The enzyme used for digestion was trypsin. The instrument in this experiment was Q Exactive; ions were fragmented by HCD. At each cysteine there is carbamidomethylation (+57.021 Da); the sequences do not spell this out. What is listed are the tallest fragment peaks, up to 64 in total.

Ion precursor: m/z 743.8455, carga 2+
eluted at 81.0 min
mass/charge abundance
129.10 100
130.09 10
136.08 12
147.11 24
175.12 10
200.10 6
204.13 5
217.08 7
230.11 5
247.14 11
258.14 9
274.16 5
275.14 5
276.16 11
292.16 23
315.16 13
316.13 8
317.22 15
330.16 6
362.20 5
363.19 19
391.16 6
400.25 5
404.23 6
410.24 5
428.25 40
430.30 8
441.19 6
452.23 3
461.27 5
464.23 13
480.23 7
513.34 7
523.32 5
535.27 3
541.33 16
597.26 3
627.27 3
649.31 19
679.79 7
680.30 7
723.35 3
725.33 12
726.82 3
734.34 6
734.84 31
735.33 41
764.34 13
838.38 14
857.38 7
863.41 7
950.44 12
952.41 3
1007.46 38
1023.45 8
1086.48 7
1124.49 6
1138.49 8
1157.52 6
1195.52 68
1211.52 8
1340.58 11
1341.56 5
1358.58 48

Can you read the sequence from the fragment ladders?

Converting the precursor at m/z 743.8455 (2+) to neutral mass gives 1485.676 Da.

y ladder, read from the C-terminal end, beginning with water plus a proton (19.018):
y1 147.11: +128.09 = K
y2 276.16: +129.05 = E
y3 363.19: +87.03 = S
y4 464.23: +101.04 = T
y5 535.27: +71.04 = A
y6 649.31: +114.04 = N
y7 764.34: +115.03 = D
y8 863.41: +99.07 = V
y9 950.44: +87.03 = S
y10 1007.46: +57.02 = G
y11 1138.49: +131.03 = M
y12 1195.52: +57.03 = G
y13 1358.58: +163.06 = Y
Beyond the last y ion, up to the whole peptide (MH+): 128.10 = K

b ions read from the N-terminal end; the starting point is a proton (1.007):
b2 292.16: +291.15 = perhaps K + Y (order unknown)
b4 480.23: +188.07 = perhaps G + M, or S + T (order unknown)
b? 723.35: +243.12 = perhaps D + K, or G + W, or R + S (order unknown)
b? 838.38: +115.03 = D
b? 952.41: +114.03 = N
b? 1023.45: +71.04 = A
b? 1124.49: +101.04 = T
b? 1211.52: +87.03 = S
b? 1340.58: +129.06 = E
Subtract the last b ion from the whole peptide (MH+, less water): 128.09 = K

The assignment is KYGMGSVDNATSEK, and calculation gives its mass as 1485.677 Da.

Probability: 99%
Assigned peaks: y1-H2O 129.10, y1-NH3 130.09, immonium Y 136.08, y1 147.11, int(SE) 217.08, y2-H2O 258.14, b2-H2O 274.16, b2-NH3 275.14, y2 276.16, b2 292.16, y3 363.19, a4 452.23, y4 464.23, b4 480.23, y5 535.27, b12-H2O++ 597.26, y6 649.31, y13++ 679.79, y13++ isotope 680.30, b7 723.35, p-H2O++ 734.84, p-NH3++ 735.33, y7 764.34, b8 838.38, y8 863.41, y9 950.44, b9 952.41, y10 1007.46, b10 1023.45, b11 1124.49, y11 1138.49, y12 1195.52, b12 1211.52, b13 1340.58, y13-NH3 1341.56, y13 1358.58